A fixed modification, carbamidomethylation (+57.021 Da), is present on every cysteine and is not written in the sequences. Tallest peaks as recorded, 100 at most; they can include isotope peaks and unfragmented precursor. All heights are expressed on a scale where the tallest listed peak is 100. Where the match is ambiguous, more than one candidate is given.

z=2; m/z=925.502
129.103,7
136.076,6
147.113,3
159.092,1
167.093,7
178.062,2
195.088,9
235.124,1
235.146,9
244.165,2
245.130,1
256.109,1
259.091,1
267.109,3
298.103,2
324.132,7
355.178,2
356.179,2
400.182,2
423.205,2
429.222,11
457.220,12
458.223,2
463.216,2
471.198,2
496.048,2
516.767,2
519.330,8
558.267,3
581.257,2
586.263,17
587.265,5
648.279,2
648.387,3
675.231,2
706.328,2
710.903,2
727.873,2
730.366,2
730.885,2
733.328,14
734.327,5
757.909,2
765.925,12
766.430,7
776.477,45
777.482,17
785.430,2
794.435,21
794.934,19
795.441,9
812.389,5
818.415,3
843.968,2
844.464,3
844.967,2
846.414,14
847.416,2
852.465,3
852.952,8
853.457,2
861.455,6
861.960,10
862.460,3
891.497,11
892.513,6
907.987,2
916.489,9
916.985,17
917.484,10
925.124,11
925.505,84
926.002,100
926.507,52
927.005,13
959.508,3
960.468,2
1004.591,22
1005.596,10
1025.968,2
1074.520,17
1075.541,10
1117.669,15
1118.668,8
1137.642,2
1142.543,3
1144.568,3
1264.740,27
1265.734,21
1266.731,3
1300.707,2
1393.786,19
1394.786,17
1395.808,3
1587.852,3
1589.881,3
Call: YVGHEFILDTRPFKK
Probability: 0.99
Other possibilities: n/a
Modifications: none | Molecular formula: C88H132N22O22 | Calculated mass: 1848.9887 Da | Organism: Homo sapiens | Measured neutral mass: 1848.989 Da | Stretches of unproven order: T10-R11, P12-K14
Annotation:
147.113	y1 +K
519.330	y4 +PFK
776.477	y6 +TR
891.497	y7 +D
1004.591	y8 +L
1117.669	y9 +I
1264.740	y10 +F
1393.786	y11 +E
765.925	y12(2+) +H
1587.852	y13 +G
794.435	y13(2+)
843.968	y14(2+) +V
457.220	b4
586.263	b5 +E
733.328	b6 +F
846.414	b7 +I
959.508	b8 +L
1074.520	b9 +D
129.103	y1-H2O
785.430	y13-H2O(2+)
245.130	b2-H2O
235.146	a2
429.222	a4
558.267	a5
818.415	a7
916.489	parent-H2O(2+)
916.985	parent-NH3(2+)
925.505	parent(2+)
167.093	GH-CO internal
195.088	GH internal
267.109	HE internal
324.132	GHE internal
471.198	GHEF internal
136.076	imm. Y
458.223	b4 isotope
587.265	b5 isotope
734.327	b6 isotope
766.430	y12(2+) isotope
777.482	y6 isotope
794.934	y13(2+) isotope
795.441	y13(2+) 2nd isotope
844.464	y14(2+) isotope
844.967	y14(2+) 2nd isotope
847.416	b7 isotope
917.484	parent-NH3(2+) isotope
926.002	parent(2+) isotope
926.507	parent(2+) 2nd isotope
927.005	parent(2+) 3rd isotope
1005.596	y8 isotope
1118.668	y9 isotope
1265.734	y10 isotope
1266.731	y10 2nd isotope
1394.786	y11 isotope

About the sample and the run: Origin (species): Homo sapiens. The method of fragmentation was HCD.